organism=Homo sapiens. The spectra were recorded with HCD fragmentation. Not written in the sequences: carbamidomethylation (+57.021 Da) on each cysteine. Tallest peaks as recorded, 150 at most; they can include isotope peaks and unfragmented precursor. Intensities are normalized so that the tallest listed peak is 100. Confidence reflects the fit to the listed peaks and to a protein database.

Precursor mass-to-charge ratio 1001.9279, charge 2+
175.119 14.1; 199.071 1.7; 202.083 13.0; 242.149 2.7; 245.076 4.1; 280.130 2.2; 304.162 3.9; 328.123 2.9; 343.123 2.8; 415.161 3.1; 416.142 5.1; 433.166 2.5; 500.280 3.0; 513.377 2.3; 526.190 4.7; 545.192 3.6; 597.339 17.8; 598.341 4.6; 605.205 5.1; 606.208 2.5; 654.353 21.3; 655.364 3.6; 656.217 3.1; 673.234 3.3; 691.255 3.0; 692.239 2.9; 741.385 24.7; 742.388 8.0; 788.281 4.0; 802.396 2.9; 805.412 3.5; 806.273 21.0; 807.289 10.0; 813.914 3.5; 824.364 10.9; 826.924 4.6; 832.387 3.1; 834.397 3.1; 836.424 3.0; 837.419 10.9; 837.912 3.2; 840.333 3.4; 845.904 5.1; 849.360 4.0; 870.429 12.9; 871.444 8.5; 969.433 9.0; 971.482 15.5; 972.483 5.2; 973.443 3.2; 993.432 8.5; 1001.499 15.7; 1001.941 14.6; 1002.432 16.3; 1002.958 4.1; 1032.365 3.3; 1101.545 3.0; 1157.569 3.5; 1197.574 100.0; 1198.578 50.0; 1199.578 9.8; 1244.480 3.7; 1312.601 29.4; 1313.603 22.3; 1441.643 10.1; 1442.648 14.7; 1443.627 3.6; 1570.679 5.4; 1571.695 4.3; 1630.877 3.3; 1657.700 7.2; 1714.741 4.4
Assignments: 175.119 (y(1) +R), 304.162 (y(2) +E), 500.280 (y(4) +PV), 597.339 (y(5) +P), 654.353 (y(6) +G), 741.385 (y(7) +S), 870.429 (y(8) +E), 971.482 (y(9) +T), 1197.574 (y(11) +PE), 1312.601 (y(12) +D), 1441.643 (y(13) +E), 1570.679 (y(14) +E), 1657.700 (y(15) +S), 1714.741 (y(16) +G), 202.083 (b(2) +NS), 433.166 (b(5) +SGS), 691.255 (b(7) +EE), 806.273 (b(8) +D), 1032.365 (b(10) +PE), 849.360 (y(16)-NH3++), 328.123 (b(4)-H2O), 415.161 (b(5)-H2O), 416.142 (b(5)-NH3), 545.192 (b(6)-NH3), 673.234 (b(7)-H2O), 788.281 (b(8)-H2O), 993.432 (precursor-NH3++), 245.076 (internal-ED), 598.341 (y(5) isotope), 742.388 (y(7) isotope), 972.483 (y(9) isotope), 1198.578 (y(11) isotope), 1199.578 (y(11) 2nd isotope), 1313.603 (y(12) isotope), 1442.648 (y(13) isotope), 1571.695 (y(14) isotope)
ID: NSSGSEEDPETESGPPVER, 0.99
Explained intensity: 71%
Cleavages seen: 15 of 18
Residues the ladder does not order: N1-S2, P9-E10, P16-V17